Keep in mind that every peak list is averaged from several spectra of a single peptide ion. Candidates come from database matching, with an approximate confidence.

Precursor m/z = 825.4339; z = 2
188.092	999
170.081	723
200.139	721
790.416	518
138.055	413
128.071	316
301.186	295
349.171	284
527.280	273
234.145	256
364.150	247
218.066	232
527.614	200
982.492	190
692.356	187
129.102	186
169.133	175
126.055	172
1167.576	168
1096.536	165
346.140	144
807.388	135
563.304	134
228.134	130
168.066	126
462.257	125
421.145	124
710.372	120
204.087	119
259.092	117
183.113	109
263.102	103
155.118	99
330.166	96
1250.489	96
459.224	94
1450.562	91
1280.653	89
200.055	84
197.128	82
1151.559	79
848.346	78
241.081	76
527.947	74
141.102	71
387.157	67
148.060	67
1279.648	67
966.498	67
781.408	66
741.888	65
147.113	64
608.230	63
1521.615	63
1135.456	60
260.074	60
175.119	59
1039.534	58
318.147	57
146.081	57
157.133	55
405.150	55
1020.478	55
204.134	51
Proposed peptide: AINALANPTTNSYKR(+15.99) - high
PTMs: oxidation on R15; Theoretical neutral mass: 1648.8533 Da; Intensity explained: 8%; Cleavages seen: 4 of 14; Protein match: Glutamine synthetase (glnA, P0A9C5); Protein positions: 308-322; Organism: Escherichia coli
Ion assignments:
ion	m/z
a(2)+	157.133
y(14)-NH3++	781.408
y(8)+	982.492
y(9)+	1096.536
b(12)-NH3+	1151.559
y(10)+	1167.576
y(11)+	1280.653

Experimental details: This one is from Escherichia coli. Fragmented using HCD.